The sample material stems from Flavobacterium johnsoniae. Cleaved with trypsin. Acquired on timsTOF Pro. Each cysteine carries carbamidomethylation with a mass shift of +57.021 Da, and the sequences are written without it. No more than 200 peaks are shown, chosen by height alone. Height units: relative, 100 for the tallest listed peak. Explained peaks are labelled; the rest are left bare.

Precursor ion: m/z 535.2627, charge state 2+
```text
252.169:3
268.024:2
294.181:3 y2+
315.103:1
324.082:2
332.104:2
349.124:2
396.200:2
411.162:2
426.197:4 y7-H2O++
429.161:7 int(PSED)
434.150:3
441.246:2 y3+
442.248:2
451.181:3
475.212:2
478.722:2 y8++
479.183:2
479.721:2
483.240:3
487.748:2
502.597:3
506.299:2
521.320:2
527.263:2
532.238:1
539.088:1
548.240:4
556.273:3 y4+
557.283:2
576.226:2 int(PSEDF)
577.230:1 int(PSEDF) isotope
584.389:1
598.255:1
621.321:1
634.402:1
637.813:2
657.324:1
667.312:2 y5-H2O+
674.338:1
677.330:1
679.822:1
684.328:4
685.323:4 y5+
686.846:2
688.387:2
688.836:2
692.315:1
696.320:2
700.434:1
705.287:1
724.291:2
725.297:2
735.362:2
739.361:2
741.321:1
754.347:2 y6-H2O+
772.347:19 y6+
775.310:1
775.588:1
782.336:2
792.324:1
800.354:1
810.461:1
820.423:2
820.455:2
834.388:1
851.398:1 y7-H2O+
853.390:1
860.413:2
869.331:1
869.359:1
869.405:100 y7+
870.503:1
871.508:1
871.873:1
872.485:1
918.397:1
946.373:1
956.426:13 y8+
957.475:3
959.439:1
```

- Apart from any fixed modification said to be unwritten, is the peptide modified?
  None.

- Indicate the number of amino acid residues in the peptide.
  A total of 9 residues.

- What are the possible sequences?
  1) ISPSEDFFK 99%